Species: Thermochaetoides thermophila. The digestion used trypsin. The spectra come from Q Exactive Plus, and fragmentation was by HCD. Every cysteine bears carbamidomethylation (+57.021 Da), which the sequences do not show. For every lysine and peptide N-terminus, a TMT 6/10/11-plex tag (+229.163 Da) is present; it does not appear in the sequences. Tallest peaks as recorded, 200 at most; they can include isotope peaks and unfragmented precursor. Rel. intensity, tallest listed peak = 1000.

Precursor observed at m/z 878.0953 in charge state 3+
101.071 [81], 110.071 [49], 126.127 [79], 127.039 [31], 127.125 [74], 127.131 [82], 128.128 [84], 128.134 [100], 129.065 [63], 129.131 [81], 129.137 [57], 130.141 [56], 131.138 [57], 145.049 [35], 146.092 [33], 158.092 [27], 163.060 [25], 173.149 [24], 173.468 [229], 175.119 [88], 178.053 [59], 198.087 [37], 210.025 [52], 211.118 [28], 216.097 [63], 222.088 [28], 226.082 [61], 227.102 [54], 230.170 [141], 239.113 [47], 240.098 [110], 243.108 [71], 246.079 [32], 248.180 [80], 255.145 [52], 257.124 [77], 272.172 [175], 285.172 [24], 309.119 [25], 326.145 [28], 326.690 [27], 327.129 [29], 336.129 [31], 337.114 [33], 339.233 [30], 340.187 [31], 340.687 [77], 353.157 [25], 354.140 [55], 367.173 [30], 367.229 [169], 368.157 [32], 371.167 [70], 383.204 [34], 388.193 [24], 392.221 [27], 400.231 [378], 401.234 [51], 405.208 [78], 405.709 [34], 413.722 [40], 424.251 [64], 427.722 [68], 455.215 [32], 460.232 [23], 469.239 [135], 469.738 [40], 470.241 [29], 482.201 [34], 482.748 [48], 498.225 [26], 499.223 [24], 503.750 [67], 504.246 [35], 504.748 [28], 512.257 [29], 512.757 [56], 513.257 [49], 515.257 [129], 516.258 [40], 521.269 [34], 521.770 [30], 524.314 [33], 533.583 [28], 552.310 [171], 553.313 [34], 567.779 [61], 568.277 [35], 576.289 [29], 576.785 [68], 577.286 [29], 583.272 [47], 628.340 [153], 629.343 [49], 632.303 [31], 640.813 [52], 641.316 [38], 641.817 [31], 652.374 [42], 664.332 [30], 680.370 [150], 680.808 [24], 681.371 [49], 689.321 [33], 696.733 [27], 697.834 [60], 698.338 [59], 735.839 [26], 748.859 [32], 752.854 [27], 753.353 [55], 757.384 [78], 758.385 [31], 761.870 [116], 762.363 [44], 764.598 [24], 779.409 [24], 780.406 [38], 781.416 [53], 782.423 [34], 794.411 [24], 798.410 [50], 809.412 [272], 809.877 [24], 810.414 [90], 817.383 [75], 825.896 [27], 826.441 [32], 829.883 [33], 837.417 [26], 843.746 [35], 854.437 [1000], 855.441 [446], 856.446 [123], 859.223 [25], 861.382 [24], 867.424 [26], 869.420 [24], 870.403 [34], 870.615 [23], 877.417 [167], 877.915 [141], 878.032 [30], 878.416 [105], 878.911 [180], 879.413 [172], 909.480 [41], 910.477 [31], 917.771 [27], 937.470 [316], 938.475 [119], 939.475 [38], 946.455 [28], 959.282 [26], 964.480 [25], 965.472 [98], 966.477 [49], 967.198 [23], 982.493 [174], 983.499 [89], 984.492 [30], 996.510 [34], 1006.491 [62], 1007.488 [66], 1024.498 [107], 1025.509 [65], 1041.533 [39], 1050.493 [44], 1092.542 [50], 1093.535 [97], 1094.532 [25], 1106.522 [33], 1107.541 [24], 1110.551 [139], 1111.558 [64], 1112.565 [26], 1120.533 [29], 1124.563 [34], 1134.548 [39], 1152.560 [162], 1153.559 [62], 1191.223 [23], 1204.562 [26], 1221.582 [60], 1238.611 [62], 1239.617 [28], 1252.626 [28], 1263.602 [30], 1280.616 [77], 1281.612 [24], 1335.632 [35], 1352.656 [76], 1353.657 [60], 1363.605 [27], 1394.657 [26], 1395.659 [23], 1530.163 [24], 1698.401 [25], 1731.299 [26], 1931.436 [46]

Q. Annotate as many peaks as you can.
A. 175.12: y1+, 272.17: y2+, 400.23: y3+, 515.26: y4+, 628.34: y5+, 757.38: y6+, 854.44: y7+, 427.72: y7++, 982.49: y8+, 1110.55: y9+, 1238.61: y10+, 1352.66: y11+, 367.23: b1+, 424.25: b2+, 552.31: b3+, 680.37: b4+, 340.69: b4++, 809.41: b5+, 405.21: b5++, 937.47: b6+, 469.24: b6++, 1024.50: b7+, 512.76: b7++, 1152.56: b8+, 576.79: b8++, 1280.62: b9+, 640.81: b9++, 1394.66: b10+, 697.83: b10++, 761.87: b11++, 825.90: b12++, 158.09: y1-NH3+, 255.15: y2-NH3+, 383.20: y3-NH3+, 837.42: y7-NH3+, 964.48: y8-H2O+, 965.47: y8-NH3+, 482.75: y8-H2O++, 1092.54: y9-H2O+, 1093.54: y9-NH3+, 1221.58: y10-NH3+, 1335.63: y11-NH3+, 460.23: b6-H2O++, 1006.49: b7-H2O+, 503.75: b7-H2O++, 1134.55: b8-H2O+, 567.78: b8-H2O++, 1263.60: b9-NH3+, 632.30: b9-NH3++, 689.32: b10-NH3++, 752.85: b11-H2O++, 753.35: b11-NH3++, 817.38: b12-NH3++, 339.23: a1+, 524.31: a3+, 652.37: a4+, 781.42: a5+, 909.48: a6+, 996.51: a7+, 1124.56: a8+, 1252.63: a9+, 198.09: internal-QS-H2O, 216.10: internal-QS, 227.10: internal-PE, 243.11: internal-QN, 257.12: internal-QQ, 340.19: internal-PEI, 371.17: internal-QQN, 455.22: internal-PEID, 499.22: internal-QQNQ, 583.27: internal-PEIDQ, 101.07: Q immonium, 110.07: H immonium, 230.17: intact tag, 126.13: reporter, 127.13: reporter, 127.13: reporter, 128.13: reporter, 128.13: reporter, 129.13: reporter, 129.14: reporter, 130.14: reporter, 131.14: reporter, 401.23: y3+ M+1, 405.71: b5++ M+1, 469.74: b6++ M+1, 470.24: b6++ M+2, 513.26: b7++ M+1, 516.26: y4+ M+1, 553.31: b3+ M+1, 568.28: b8-H2O++ M+1, 577.29: b8++ M+1, 629.34: y5+ M+1, 641.32: b9++ M+1, 641.82: b9++ M+2, 681.37: b4+ M+1, 698.34: b10++ M+1, 758.39: y6+ M+1, 782.42: a5+ M+1, 810.41: b5+ M+1, 855.44: y7+ M+1, 856.45: y7+ M+2, 910.48: a6+ M+1, 938.48: b6+ M+1, 939.48: b6+ M+2, 966.48: y8-NH3+ M+1, 983.50: y8+ M+1, 1007.49: b7-H2O+ M+1, 1025.51: b7+ M+1, 1094.53: y9-NH3+ M+1, 1111.56: y9+ M+1, 1112.57: y9+ M+2, 1153.56: b8+ M+1, 1239.62: y10+ M+1, 1281.61: b9+ M+1, 1353.66: y11+ M+1, 1395.66: b10+ M+1

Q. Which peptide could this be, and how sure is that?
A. {"HGQQEQSQQNQQQPEIDQPR": "99%"}